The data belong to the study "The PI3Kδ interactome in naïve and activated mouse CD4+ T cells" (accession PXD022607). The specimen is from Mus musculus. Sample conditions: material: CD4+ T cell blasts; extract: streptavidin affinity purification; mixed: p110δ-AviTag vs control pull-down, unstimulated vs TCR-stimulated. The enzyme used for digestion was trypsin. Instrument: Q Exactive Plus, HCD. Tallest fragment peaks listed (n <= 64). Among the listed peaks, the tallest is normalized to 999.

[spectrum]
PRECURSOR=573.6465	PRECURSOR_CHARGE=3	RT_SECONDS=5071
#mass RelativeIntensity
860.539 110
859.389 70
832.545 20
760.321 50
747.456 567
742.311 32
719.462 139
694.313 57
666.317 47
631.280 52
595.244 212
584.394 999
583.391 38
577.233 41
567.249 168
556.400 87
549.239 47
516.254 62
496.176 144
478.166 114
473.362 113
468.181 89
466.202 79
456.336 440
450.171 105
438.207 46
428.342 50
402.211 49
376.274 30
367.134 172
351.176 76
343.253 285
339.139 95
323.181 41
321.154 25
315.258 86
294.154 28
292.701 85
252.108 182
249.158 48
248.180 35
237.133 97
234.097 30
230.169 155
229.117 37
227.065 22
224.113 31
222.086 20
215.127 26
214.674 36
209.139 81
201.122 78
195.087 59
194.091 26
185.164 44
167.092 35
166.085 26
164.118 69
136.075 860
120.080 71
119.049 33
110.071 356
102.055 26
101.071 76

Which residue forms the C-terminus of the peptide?
The residue is phenylalanine (F).

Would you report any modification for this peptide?
The answer is yes: a TMT 6/10/11-plex tag on the N-terminus.

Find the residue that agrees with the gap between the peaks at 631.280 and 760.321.
The distance between the peaks is 129.041, which fits the residue mass of glutamate (E), 129.043.

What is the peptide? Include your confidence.
1. [+229.1629]-LIQYIVEDGGHVF [0.99]

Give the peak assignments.
Q immonium = 101.071, E immonium = 102.055, H immonium = 110.071, F immonium = 120.080, Y immonium = 136.075, y1 = 166.085, internal-GH-CO = 167.092, internal-GH = 195.087, internal-VE-CO = 201.122, internal-HV-CO = 209.139, internal-VE = 229.117, whole tag = 230.169, internal-HV = 237.133, internal-GGH = 252.108, internal-GHV = 294.154, a1 = 315.258, b1 = 343.253, internal-GGHV = 351.176, internal-DGGH = 367.134, y3 = 402.211, a2 = 428.342, b2 = 456.336, y5 = 516.254, a3 = 556.400, b3 = 584.394, y6 = 631.280, a4 = 719.462, y7-H2O = 742.311, b4 = 747.456, y7 = 760.321, a5 = 832.545, y8 = 859.389, b5 = 860.539

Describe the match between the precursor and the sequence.
Calculated m/z: 573.6487; error: -3.8 ppm.